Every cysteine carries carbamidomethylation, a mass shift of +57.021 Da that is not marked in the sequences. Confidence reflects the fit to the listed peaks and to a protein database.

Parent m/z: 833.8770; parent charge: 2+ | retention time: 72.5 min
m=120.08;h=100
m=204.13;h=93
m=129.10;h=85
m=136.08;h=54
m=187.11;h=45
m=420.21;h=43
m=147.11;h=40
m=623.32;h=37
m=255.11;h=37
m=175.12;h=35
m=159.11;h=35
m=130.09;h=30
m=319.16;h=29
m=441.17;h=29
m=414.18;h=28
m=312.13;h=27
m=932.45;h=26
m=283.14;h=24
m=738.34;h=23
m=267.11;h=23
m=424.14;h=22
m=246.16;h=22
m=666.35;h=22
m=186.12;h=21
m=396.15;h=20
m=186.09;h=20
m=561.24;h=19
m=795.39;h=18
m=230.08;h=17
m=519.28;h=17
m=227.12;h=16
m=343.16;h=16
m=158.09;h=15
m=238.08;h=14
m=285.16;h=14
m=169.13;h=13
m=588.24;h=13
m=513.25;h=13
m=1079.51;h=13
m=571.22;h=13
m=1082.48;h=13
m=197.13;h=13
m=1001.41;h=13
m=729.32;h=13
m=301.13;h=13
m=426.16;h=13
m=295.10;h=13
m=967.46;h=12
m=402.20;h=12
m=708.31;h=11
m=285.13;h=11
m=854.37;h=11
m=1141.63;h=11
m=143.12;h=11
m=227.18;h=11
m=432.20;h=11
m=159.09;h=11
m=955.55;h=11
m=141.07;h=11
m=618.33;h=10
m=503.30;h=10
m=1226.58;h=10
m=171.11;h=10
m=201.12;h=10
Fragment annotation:
- y1, 147.11
- y2, 204.13
- y3, 319.16
- y4, 420.21
- y5, 519.28
- y6, 666.35
- y7, 795.39
- y8, 932.45
- y9, 1079.51
- y10, 1226.58
- b1, 141.07
- b2, 255.11
- b3, 312.13
- b4, 441.17
- b5, 588.24
- b8, 1001.41
- y1-H2O, 129.10
- y1-NH3, 130.09
- y2-H2O, 186.12
- y2-NH3, 187.11
- y4-H2O, 402.20
- b2-NH3, 238.08
- b3-NH3, 295.10
- b4-NH3, 424.14
- b5-NH3, 571.22
- a2, 227.12
- internal VT, 201.12
- internal HE, 267.11
- internal FH, 285.13
- internal FHE, 414.18
- internal FFH, 432.20
- internal HEFV, 513.25
- internal EFFH, 561.24
- imm. F, 120.08
Assignment: [+26.0157]-NNGEFFHEFVTDGK
Assignment confidence: likely
Next best: none found
Precursor neutral mass: 1665.739 Da

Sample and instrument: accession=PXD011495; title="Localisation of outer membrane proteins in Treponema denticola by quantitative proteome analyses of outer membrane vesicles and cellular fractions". Source organism: Treponema denticola ATCC 35405. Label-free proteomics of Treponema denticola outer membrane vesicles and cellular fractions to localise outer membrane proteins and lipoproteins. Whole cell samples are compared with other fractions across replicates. Recorded for this sample: strain: ATCC 35405. Protein digestion was performed with trypsin. The instrument used was Q Exactive.